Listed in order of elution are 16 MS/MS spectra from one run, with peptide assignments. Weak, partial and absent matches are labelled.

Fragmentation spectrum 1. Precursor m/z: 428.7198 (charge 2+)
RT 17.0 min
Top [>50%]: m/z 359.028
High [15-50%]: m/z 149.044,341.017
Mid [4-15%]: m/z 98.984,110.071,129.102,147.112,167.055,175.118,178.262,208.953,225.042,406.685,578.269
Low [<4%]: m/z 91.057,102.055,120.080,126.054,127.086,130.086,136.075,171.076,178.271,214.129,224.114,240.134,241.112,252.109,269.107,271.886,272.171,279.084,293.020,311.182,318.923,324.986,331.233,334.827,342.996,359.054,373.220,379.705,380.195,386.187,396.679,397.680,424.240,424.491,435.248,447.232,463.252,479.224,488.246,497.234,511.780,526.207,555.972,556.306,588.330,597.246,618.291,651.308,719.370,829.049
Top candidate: HMQEALK, 90%
Monoisotopic mass: 855.4273 Da
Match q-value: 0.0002
Observed mass: 855.425 Da
Order not fixed by the main ion series: Q3-E4
Annotated peaks: Imm-H = 110.071 | y(1)-H2O = 129.102 | y(1) = 147.112 | b(5) = 597.246 | y(1)-NH3 = 130.086 | Imm-E = 102.055 | b(4) = 526.207 | y(6) = 719.370 | b(2) = 269.107 | y(5) = 588.330 | a(2) = 241.112 | y(3) = 331.233

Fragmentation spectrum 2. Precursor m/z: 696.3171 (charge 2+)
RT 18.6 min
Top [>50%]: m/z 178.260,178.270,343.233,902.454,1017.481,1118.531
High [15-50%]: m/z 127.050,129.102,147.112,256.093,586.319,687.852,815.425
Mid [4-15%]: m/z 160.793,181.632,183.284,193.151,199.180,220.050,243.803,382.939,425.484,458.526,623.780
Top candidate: GSETDSTQDQPVK, 99%
Monoisotopic mass: 1390.6212 Da
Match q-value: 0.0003
Observed mass: 1390.620 Da
Order not fixed by the main ion series: G1-E3, T7-Q8, D9-Q10, P11-V12
Annotated peaks: y(8) = 902.454 | y(10) = 1118.531 | y(9) = 1017.481 | y(3) = 343.233 | y(1) = 147.112 | b(3)-H2O = 256.093 | y(5) = 586.319 | y(7) = 815.425 | y(1)-H2O = 129.102 | b(2)-H2O = 127.050

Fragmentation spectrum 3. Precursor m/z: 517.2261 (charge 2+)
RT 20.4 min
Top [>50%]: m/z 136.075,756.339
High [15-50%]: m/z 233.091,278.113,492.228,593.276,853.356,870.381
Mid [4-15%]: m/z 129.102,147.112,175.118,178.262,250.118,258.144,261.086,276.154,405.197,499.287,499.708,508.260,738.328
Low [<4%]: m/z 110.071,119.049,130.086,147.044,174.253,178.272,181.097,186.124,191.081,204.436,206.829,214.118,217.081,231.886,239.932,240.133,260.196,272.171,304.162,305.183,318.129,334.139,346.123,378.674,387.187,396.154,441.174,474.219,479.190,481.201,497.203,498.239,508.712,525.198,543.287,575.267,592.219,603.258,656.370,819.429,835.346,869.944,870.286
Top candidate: YNYTSEEK, 99%
Monoisotopic mass: 1032.4400 Da
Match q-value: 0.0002
Observed mass: 1032.438 Da
Order not fixed by the main ion series: none
Annotated peaks: Imm-Y = 136.075 | y(6) = 756.339 | b(2) = 278.113 | y(5) = 593.276 | y(7) = 870.381 | y(4) = 492.228 | y(7)-NH3 = 853.356 | b(2)-NH3 = 261.086 | y(1)-H2O = 129.102 | y(2) = 276.154 | y(2)-H2O = 258.144 | a(2) = 250.118 | y(1) = 147.112 | y(6)-H2O = 738.328 | y(3) = 405.197 | y(1)-NH3 = 130.086 | internal SE = 217.081 | y(3)-H2O = 387.187 | b(4)-NH3 = 525.198 | y(4)-H2O = 474.219 | b(3) = 441.174 | internal SEE = 346.123 | y(6)^2 = 378.674 | y(5)-H2O = 575.267 | precursor-NH3^2 = 508.712 | internal TSE = 318.129

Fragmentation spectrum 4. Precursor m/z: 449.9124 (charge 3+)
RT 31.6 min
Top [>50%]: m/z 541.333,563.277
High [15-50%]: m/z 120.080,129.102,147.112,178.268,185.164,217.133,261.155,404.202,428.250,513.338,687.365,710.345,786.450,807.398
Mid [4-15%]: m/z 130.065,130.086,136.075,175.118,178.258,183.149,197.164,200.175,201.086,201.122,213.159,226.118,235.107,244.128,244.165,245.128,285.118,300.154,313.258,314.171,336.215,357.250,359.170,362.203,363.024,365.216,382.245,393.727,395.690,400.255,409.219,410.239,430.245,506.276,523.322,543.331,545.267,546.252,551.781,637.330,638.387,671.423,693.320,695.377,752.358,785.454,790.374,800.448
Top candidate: KVAEIPFNSTNK, 99%
Monoisotopic mass: 1346.7194 Da
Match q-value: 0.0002
Observed mass: 1346.715 Da
Order not fixed by the main ion series: K1-E4, N8-S9
Annotated peaks: b(5) = 541.333 | y(5) = 563.277 | y(1)-H2O = 129.102 | Imm-F = 120.080 | y(6) = 710.345 | b(4) = 428.250 | y(7)^2 = 404.202 | a(5) = 513.338 | y(7) = 807.398 | internal PF-CO = 217.133 | y(1) = 147.112 | y(2) = 261.155 | y(1)-NH3 = 130.086 | y(3) = 362.203 | internal PF = 245.128 | b(5)-H2O = 523.322 | a(4) = 400.255 | y(5)-NH3 = 546.252 | y(7)-NH3 = 790.374 | y(6)-NH3 = 693.320 | internal AEI = 314.171 | y(7)-NH3^2 = 395.690 | internal PFN = 359.170 | y(10)-H2O^2 = 551.781 | b(4)-H2O = 410.239 | b(6) = 638.387 | y(5)-H2O = 545.267 | y(2)-NH3 = 244.128 | b(7) = 785.454 | a(2) = 200.175 | internal VAE = 300.154 | internal AE = 201.086
Further peaks fit a co-eluting peptide: IDKIWPK, charge 2, m/z 450.27; its peaks: y(2) = 244.165 | y(3) = 430.245 | y(4) = 543.331 | y(5) = 671.423 | y(6) = 786.450

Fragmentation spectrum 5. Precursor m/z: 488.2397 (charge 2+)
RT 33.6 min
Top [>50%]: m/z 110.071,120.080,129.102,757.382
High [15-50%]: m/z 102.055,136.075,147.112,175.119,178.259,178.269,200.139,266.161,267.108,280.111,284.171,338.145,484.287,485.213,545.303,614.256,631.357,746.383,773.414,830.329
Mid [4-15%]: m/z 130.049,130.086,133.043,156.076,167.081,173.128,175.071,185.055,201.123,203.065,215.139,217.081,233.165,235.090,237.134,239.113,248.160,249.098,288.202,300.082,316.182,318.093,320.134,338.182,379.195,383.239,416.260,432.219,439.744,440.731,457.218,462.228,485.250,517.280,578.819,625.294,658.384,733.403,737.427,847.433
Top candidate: DSDIEQLR, 90%
Monoisotopic mass: 974.4669 Da
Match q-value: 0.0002
Observed mass: 974.465 Da
Order not fixed by the main ion series: D1-S2
Annotated peaks: y(4) = 545.303 | y(1) = 175.119 | y(6) = 773.414 | Imm-E = 102.055 | a(2) = 175.071 | y(5) = 658.384 | b(3)-H2O = 300.082 | b(3) = 318.093 | y(2) = 288.202 | b(2)-H2O = 185.055 | b(2) = 203.065 | y(3) = 416.260
Further peaks fit a co-eluting peptide: HEAFETDFTVHK, charge 3, m/z 487.56; its peaks: y(1) = 147.112 | b(2) = 267.108 | y(2) = 284.171 | b(3) = 338.145 | y(3) = 383.239 | y(4) = 484.287 | b(4) = 485.213 | b(5) = 614.256 | y(5) = 631.357 | y(6) = 746.383 | b(7) = 830.329 | y(7) = 847.433

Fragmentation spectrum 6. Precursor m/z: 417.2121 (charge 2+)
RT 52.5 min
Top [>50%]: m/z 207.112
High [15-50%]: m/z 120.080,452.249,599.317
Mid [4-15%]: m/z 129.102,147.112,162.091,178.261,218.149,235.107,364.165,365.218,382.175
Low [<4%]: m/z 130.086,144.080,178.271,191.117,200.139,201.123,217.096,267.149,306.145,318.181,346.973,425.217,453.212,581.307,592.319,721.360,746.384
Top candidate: SFFSFAK, 99%
Monoisotopic mass: 832.4119 Da
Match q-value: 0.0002
Observed mass: 832.410 Da
Order not fixed by the main ion series: none
Annotated peaks: a(2) = 207.112 | Imm-F = 120.080 | y(5) = 599.317 | y(4) = 452.249 | y(2) = 218.149 | b(2) = 235.107 | b(3)-H2O = 364.165 | y(3) = 365.218 | y(1) = 147.112 | y(1)-H2O = 129.102 | b(3) = 382.175 | y(1)-NH3 = 130.086 | internal FSFA = 453.212 | y(5)-H2O = 581.307 | y(2)-H2O = 200.139 | internal SFA = 306.145 | y(6) = 746.384 | y(2)-NH3 = 201.123 | b(2)-H2O = 217.096

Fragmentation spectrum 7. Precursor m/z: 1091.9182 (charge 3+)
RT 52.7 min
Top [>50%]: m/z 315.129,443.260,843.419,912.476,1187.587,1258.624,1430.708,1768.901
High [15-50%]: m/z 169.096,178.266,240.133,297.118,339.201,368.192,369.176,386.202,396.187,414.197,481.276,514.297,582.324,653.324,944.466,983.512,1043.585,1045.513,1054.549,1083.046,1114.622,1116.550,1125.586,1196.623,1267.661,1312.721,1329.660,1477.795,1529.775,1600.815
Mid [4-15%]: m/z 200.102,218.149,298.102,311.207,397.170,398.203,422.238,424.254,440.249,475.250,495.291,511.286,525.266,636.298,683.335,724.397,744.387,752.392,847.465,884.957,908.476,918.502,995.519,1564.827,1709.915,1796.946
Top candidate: APPASKPTPAPVPTPTGAASPLAAAAAPATEAPQAK, 90%
Monoisotopic mass: 3272.7405 Da
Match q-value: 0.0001
Observed mass: 3272.733 Da
Order not fixed by the main ion series: A1-P2, P3-P9, P11-V12, P13-T14, P15-A19, P21-L22, P28-A29, T30-E31, P33-Q34, A35-K36
Annotated peaks: y(9) = 912.476 | y(4) = 443.260 | y(11) = 1054.549 | y(16) = 1477.795 | y(13) = 1196.623 | y(10) = 983.512 | b(12) = 1114.622 | y(12) = 1125.586 | internal AAP = 240.133 | y(14) = 1267.661 | internal PASKPT = 582.324 | y(5) = 514.297 | internal APQA = 368.192 | b(2) = 169.096 | internal PPASK = 481.276 | b(14) = 1312.721 | internal GAA = 200.102 | y(17) = 1564.827 | b(20) = 1796.946 | b(9) = 847.465 | internal PTGAA = 398.203 | y(7) = 744.387 | internal KPTP = 424.254 | y(2) = 218.149 | internal PLAAAA = 495.291 | b(10) = 918.502 | b(19) = 1709.915 | internal PTPTGA = 525.266

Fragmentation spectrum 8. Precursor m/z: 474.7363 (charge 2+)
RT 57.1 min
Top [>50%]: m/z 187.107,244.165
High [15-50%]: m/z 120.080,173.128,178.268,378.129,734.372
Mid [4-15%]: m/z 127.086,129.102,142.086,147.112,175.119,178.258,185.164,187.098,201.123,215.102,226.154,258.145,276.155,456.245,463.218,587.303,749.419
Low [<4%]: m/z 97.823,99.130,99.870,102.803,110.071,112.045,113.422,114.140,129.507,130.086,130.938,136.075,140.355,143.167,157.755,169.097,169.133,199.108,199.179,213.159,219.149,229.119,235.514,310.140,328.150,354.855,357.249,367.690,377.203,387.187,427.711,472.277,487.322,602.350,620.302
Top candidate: DVFDDIPK, 99%
Monoisotopic mass: 947.4600 Da
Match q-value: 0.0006
Observed mass: 947.458 Da
Order not fixed by the main ion series: D1-V2
Annotated peaks: a(2) = 187.107 | y(2) = 244.165 | y(6) = 734.372 | Imm-F = 120.080 | internal FDD = 378.129 | y(1)-H2O = 129.102 | y(5) = 587.303 | y(1) = 147.112 | b(2) = 215.102 | internal DI-CO = 201.123 | y(2)-H2O = 226.154 | y(1)-NH3 = 130.086 | y(4) = 472.277 | y(3) = 357.249 | internal DI = 229.119 | y(6)^2 = 367.690

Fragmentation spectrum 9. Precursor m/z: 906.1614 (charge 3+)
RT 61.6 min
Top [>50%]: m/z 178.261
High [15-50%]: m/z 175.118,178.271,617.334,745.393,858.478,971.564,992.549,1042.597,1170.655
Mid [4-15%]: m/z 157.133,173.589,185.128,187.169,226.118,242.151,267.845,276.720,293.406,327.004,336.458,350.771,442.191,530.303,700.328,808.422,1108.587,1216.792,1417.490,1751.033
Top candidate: IAVSKPNGPQPQTDLQALLQSGAQVR, 90%
Monoisotopic mass: 2715.4668 Da
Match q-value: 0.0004
Observed mass: 2715.462 Da
Order not fixed by the main ion series: I1-A2, V3-Q10, P11-L15, G22-V25
Annotated peaks: y(7) = 745.393 | y(10) = 1042.597 | y(8) = 858.478 | y(9) = 971.564 | y(6) = 617.334 | y(11) = 1170.655 | y(1) = 175.118 | b(10) = 992.549 | y(5) = 530.303 | internal PQ = 226.118 | b(2) = 185.128 | a(2) = 157.133 | internal PQTD = 442.191 | internal LQ = 242.151

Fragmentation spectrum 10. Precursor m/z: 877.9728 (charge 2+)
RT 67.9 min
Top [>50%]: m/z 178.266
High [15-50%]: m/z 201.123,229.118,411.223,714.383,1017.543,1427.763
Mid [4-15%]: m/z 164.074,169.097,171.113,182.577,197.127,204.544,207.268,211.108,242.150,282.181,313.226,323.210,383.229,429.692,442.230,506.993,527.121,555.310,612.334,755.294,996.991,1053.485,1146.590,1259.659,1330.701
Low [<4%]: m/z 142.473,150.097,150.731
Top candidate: EVVPALEPTETLLSEK, 90%
Monoisotopic mass: 1753.9349 Da
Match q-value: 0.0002
Observed mass: 1753.931 Da
Order not fixed by the main ion series: E1-V2, P8-K16
Annotated peaks: y(9) = 1017.543 | y(13) = 1427.763 | b(2) = 229.118 | y(13)^2 = 714.383 | internal PALE = 411.223 | a(2) = 201.123 | y(10) = 1146.590 | internal PAL = 282.181 | y(11) = 1259.659 | y(12) = 1330.701 | b(2)-H2O = 211.108

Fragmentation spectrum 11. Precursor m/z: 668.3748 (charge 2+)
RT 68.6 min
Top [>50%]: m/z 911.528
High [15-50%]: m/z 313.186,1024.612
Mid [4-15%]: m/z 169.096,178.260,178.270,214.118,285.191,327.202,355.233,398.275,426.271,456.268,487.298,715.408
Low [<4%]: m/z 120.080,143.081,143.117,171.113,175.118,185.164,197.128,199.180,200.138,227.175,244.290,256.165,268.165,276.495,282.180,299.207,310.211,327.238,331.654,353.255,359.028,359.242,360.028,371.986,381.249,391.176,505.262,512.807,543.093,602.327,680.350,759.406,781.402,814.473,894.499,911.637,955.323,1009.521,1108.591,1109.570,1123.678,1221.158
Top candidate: LLNTLTFNMIR, 90%
Monoisotopic mass: 1334.7380 Da
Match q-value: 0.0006
Observed mass: 1334.735 Da
Order not fixed by the main ion series: N3-T4, F7-I10
Annotated peaks: a(2) = 199.180 | b(2) = 227.175 | y(9) = 1109.570 | Imm-F = 120.080 | y(1) = 175.118 | y(7) = 894.499 | y(5) = 680.350 | y(6) = 781.402

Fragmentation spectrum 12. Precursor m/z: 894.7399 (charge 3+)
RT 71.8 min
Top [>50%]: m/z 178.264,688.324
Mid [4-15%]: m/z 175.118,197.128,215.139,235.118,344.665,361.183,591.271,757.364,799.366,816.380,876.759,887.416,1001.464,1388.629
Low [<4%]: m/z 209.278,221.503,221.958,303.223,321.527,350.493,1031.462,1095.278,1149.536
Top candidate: EIENYPHFFLDFENAQPTEGER, 90%
Monoisotopic mass: 2681.2034 Da
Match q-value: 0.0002
Observed mass: 2681.198 Da
Order not fixed by the main ion series: E1-E13, T18-E19, G20-E21
Annotated peaks: y(6) = 688.324 | a(2) = 215.139 | y(3) = 361.183 | y(8) = 887.416 | y(6)^2 = 344.665 | y(9) = 1001.464 | y(7) = 816.380 | internal PHFFLD = 757.364 | y(1) = 175.118 | y(5) = 591.271 | internal PH = 235.118

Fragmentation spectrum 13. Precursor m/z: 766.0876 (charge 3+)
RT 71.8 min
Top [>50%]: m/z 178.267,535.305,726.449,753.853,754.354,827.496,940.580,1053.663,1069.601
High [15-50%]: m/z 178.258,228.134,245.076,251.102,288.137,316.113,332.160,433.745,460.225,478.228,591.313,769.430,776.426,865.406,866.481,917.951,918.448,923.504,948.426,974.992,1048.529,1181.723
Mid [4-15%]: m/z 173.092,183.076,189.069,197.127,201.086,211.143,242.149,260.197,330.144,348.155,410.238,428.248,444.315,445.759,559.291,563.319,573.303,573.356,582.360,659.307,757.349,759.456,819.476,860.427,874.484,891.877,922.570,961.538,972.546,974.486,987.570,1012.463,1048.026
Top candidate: GVVGPGPAAIAALGGGGAGPPLVGGGGGR, 90%
Monoisotopic mass: 2295.2448 Da
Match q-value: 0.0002
Observed mass: 2295.241 Da
Order not fixed by the main ion series: G1-P5, G6-I10, L13-A18, P21-L22, G24-R29
Annotated peaks: y(10)^2 = 433.745 | y(10) = 866.481 | y(11) = 923.504 | y(6) = 460.225 | y(9) = 769.430 | y(7) = 559.291 | b(5) = 410.238 | b(12) = 961.538 | b(10) = 819.476
Further peaks fit a co-eluting peptide: YSVQLLTPANLLAK, charge 2, m/z 765.95; its peaks: b(2) = 251.102 | y(4) = 444.315 | b(4) = 478.228 | b(5) = 591.313 | y(7) = 726.449 | y(8) = 827.496 | y(9) = 940.580 | y(10) = 1053.663 | y(11) = 1181.723

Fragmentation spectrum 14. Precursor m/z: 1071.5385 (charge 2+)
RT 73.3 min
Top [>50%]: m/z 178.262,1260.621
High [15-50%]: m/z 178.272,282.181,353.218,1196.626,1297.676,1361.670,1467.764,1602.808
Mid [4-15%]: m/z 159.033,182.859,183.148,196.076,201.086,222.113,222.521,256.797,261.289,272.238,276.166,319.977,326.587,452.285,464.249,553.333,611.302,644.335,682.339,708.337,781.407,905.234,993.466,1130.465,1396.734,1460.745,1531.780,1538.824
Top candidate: AEEPLAAVTPAVGLDLGM(+15.99)DTR, 90%
Monoisotopic mass: 2141.0674 Da
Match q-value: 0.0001
Observed mass: 2141.062 Da
Order not fixed by the main ion series: A1-E2, E3-L5, P10-V12, G13-D15, L16-D19, T20-R21
Annotated peaks: y(12) = 1260.621 | y(13) = 1361.670 | y(12)-CH4SO = 1196.626 | y(13)-CH4SO = 1297.676 | internal PLAA = 353.218 | y(16) = 1602.808 | internal PLA = 282.181 | y(2) = 276.166 | y(9) = 993.466 | y(15) = 1531.780 | y(6) = 708.337 | y(14) = 1460.745 | b(7) = 682.339 | y(14)-CH4SO = 1396.734 | y(6)-CH4SO = 644.335 | b(6) = 611.302 | internal PLAAV = 452.285 | internal PLAAVT = 553.333 | b(2) = 201.086 | b(8) = 781.407

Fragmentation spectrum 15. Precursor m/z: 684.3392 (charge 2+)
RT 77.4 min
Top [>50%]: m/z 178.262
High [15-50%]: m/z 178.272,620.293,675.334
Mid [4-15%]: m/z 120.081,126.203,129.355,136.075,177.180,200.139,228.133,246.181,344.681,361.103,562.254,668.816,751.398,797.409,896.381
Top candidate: QVSFTGKQGEMR, 60%
Observed mass: 1366.664 Da
Annotated peaks: precursor-H2O^2 = 675.334 | b(6) = 620.293 | y(10)-NH3^2 = 562.254 | b(2) = 228.133 | a(2) = 200.139 | Imm-F = 120.081

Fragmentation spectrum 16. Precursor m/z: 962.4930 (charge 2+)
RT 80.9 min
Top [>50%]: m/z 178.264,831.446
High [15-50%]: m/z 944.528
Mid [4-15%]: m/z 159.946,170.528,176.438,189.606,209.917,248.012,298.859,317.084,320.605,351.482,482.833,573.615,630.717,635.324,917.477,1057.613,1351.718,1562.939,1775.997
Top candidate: LAMQEFM(+15.99)ILPVGAANFR, 85%
Monoisotopic mass: 1922.9747 Da
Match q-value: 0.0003
Observed mass: 1922.971 Da
Order not fixed by the main ion series: L1-E5, F6-M7, P10-V11, G12-R17
Annotated peaks: y(8) = 831.446 | y(9) = 944.528 | y(10) = 1057.613 | y(6) = 635.324 | y(12) = 1351.718

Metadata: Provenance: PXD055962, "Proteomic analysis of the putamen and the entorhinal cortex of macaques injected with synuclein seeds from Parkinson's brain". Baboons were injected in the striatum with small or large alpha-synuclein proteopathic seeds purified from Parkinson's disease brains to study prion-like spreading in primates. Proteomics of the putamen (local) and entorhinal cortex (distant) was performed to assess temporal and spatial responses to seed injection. Conditions of this sample: organism: Papio (baboon). Proteolysis was carried out with trypsin. Data were collected with HCD fragmentation on Orbitrap Fusion Lumos.